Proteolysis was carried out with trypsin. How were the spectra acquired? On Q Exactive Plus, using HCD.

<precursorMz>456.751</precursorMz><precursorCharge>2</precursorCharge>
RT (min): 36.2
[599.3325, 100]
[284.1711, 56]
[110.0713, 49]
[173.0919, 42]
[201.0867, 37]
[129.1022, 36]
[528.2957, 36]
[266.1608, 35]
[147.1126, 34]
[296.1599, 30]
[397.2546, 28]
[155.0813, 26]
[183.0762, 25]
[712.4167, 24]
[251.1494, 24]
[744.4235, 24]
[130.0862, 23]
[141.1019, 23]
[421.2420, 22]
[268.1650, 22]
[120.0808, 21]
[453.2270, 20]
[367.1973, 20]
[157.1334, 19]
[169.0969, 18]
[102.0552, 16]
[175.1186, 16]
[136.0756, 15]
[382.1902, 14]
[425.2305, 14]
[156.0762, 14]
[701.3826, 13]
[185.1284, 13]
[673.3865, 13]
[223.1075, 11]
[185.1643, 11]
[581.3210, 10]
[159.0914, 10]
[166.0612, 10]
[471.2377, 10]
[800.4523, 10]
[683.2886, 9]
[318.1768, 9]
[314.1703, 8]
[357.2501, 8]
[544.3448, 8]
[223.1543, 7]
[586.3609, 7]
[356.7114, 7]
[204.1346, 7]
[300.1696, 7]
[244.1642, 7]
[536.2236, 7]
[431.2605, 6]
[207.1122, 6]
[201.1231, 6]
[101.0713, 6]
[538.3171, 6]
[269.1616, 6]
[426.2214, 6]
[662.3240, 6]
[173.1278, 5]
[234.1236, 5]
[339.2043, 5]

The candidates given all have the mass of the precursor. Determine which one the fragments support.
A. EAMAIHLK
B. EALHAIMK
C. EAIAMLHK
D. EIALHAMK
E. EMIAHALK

EAIAMLHK, labeled C. Match counts for b and y ions: 5 for A, 8 for B, 10 for C, 5 for D and 1 for E.

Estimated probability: 0.99
Annotation:
| m/z | ion |
|---|---|
| 147.1126 | y1 |
| 284.1711 | y2 |
| 397.2546 | y3 |
| 528.2957 | y4 |
| 599.3325 | y5 |
| 300.1696 | y5^2+ |
| 712.4167 | y6 |
| 356.7114 | y6^2+ |
| 201.0867 | b2 |
| 314.1703 | b3 |
| 129.1022 | y1-18 |
| 130.0862 | y1-17 |
| 266.1608 | y2-18 |
| 183.0762 | b2-18 |
| 296.1599 | b3-18 |
| 367.1973 | b4-18 |
| 102.0552 | a1 |
| 173.0919 | a2 |
| 157.1334 | int AI-28 |
| 185.1284 | int AI |
| 223.1543 | int LH-28 |
| 251.1494 | int LH |
| 382.1902 | int MLH |
| 453.2270 | int AMLH |
| 110.0713 | H immonium |